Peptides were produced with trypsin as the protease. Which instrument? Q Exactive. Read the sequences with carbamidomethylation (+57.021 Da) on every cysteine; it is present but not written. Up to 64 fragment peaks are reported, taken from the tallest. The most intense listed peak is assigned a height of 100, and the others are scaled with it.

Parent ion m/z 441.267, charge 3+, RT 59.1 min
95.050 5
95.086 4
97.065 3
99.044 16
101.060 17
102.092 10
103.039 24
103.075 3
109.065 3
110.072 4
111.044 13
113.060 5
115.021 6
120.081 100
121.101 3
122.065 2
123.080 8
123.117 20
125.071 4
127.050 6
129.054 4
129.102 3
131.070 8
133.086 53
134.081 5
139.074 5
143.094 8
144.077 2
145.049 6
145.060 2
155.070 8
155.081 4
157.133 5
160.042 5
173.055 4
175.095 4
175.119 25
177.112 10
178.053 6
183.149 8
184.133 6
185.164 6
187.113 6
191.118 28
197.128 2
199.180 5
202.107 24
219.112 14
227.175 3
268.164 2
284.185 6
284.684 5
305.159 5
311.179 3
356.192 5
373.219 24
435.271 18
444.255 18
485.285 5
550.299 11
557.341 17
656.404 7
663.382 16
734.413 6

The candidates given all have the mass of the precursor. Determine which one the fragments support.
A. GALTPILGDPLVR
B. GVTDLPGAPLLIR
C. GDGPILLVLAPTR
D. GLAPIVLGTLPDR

Option C. A count of matched b and y ions gives 1 for A, 1 for B, 7 for C and 1 for D.

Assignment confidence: confident
Ions assigned: 145.06: a2, 173.06: b2, 175.12: y1, 187.11: y3 2+, 356.19: y3-NH3, 373.22: y3, 444.26: y4, 557.34: y5, 656.40: y6